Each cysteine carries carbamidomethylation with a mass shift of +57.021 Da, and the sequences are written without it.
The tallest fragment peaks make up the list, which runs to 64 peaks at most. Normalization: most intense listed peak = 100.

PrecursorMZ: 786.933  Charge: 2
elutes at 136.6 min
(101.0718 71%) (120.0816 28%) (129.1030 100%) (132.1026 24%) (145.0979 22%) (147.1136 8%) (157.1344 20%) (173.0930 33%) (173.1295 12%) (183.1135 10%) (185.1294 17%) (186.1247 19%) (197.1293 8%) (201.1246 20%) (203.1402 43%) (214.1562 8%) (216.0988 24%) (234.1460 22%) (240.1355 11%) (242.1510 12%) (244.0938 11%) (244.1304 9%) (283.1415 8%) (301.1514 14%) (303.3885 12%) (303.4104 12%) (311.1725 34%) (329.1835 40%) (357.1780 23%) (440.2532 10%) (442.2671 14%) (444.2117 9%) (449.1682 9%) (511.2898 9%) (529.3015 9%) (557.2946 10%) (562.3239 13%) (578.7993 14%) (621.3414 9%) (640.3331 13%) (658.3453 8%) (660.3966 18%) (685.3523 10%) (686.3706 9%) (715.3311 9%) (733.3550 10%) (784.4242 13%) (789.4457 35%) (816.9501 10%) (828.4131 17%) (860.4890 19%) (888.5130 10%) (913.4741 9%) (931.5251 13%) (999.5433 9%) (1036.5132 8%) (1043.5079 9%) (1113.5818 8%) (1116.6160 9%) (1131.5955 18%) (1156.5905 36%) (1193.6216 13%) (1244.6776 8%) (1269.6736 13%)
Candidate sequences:
  LSQLDQVEKDLTAL, 99%
Formula: C68H117N17O25 | Calculated mass: 1571.8407 Da | Matched intensity: 48% | Cleavages seen: 11 of 13
Ion assignments: 101.0718 imm Q | 132.1026 y1 | 173.1295 a2 | 183.1135 b2-H2O | 185.1294 y2-H2O | 201.1246 b2 | 203.1402 y2 | 311.1725 b3-H2O | 329.1835 b3 | 357.1780 internal QLD | 442.2671 b4 | 444.2117 internal SQLD | 529.3015 a5 | 557.2946 b5 | 578.7993 b10(2+) | 660.3966 y6 | 685.3523 b6 | 784.4242 b7 | 789.4457 y7 | 888.5130 y8 | 913.4741 b8 | 999.5433 y9-NH3 | 1113.5818 y10-H2O | 1131.5955 y10 | 1156.5905 b10 | 1244.6776 y11 | 1269.6736 b11

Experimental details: Organism: Drosophila melanogaster. The peptides result from digestion with trypsin. Fragmentation | HCD.